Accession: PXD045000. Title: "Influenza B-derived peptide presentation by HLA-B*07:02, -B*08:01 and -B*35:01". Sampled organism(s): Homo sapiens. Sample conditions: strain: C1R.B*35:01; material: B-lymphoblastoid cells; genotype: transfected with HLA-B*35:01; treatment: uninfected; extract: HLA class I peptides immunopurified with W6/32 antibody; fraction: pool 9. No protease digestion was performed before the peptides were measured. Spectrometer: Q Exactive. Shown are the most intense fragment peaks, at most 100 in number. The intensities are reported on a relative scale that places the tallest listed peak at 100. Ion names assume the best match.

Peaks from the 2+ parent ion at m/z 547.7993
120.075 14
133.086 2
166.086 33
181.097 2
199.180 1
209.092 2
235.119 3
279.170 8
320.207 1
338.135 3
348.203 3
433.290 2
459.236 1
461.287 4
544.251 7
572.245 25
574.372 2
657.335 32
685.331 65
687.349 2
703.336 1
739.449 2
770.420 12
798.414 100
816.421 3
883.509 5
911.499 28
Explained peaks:
166.086  y1
209.092  b2-18
235.119  internal-PH
279.170  y2
338.135  b3-18
348.203  internal-PHI
461.287  internal-PHIL
572.245  b5-18
574.372  internal-PHILL
685.331  b6-18
703.336  b6
739.449  y6
798.414  b7-18
816.421  b7
911.499  b8-18
Candidate: EPEPHILLF (confidence 0.99)
PTMs: none; Formula: C53H79N11O14; Monoisotopic mass: 1093.5808 Da; Matched intensity: 78%; Bond coverage: 4 of 8; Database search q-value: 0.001; Observed mass: 1093.584 Da